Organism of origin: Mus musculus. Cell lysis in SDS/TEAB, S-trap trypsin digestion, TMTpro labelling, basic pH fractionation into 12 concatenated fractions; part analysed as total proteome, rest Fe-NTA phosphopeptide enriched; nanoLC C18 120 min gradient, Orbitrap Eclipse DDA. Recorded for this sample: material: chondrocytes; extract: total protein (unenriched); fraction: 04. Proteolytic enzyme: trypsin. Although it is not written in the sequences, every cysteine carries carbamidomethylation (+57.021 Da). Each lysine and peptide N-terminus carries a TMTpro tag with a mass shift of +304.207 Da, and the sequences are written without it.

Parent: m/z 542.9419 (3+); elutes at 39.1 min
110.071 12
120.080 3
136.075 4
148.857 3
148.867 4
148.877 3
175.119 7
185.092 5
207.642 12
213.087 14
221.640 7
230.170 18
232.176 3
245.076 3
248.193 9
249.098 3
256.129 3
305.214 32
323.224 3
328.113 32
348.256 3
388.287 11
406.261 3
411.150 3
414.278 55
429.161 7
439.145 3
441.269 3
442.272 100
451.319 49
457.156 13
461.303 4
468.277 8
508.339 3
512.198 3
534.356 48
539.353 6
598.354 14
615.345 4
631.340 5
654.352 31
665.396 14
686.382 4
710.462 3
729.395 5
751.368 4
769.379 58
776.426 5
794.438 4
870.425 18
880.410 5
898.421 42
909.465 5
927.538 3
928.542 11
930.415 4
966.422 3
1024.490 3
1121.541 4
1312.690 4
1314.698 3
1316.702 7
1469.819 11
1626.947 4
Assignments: 451.319 -> y1 +K, 598.354 -> y2 +M(ox), 729.395 -> y3 +M, 442.272 -> b1 +H, 221.640 -> b1++, 654.352 -> b3 +PD, 769.379 -> b4 +D, 898.421 -> b5 +E, 534.356 -> y2-CH4SO, 665.396 -> y3-CH4SO, 794.438 -> y4-CH4SO, 909.465 -> y5-CH4SO, 1024.490 -> y6-CH4SO, 1121.541 -> y7-CH4SO, 751.368 -> b4-H2O, 880.410 -> b5-H2O, 414.278 -> a1, 870.425 -> a5, 185.092 -> internal-PD-CO, 213.087 -> internal-PD, 245.076 -> internal-DE, 328.113 -> internal-PDD, 457.156 -> internal-PDDE, 110.071 -> Imm-H, 305.214 -> cleaved tag
Call: HPDDEMM(ox)K, probability 98%
Molecular formula: C56[13C]14H113N13[15N]4O22S2; Calculated mass: 1625.8039 Da; Error: +0.0 ppm; Explained intensity: 74%; Source protein: Cartilage-associated protein (Crtap, Q9CYD3); Protein positions: 174-181; Protein's organism: Mus musculus; Order not shown by the fragments: P2-D3